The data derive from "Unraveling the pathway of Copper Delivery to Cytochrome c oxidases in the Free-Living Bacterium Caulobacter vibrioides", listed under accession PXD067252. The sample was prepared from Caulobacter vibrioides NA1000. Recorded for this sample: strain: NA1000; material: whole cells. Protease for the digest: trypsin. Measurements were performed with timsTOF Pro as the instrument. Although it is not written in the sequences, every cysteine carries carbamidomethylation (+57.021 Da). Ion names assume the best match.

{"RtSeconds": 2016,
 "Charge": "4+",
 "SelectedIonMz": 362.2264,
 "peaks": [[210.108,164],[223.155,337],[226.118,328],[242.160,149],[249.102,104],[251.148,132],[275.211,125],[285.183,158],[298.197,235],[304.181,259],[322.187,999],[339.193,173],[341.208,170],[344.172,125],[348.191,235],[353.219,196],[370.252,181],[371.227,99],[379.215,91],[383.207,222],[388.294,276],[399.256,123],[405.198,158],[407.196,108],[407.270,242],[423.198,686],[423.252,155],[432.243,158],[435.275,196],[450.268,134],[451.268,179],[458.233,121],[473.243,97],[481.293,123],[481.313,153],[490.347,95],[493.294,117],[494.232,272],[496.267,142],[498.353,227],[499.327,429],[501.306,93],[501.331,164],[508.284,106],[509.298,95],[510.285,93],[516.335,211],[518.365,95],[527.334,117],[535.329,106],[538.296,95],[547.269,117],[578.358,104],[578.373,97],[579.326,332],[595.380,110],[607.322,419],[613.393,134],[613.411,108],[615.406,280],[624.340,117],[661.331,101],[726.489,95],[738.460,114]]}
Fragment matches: 499.327 is y4-NH3, 388.294 is y3, 435.275 is b4, 275.211 is y2, 613.411 is y5, 726.489 is y6
Match: LLAHIGDIPQLKK (90%)
Chemical formula: C67H116N18O17
Precursor error: -0.1 ppm
Matched intensity: 10%
Backbone bonds with an ion: 5 of 12
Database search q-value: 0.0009
Observed mass: 1444.876 Da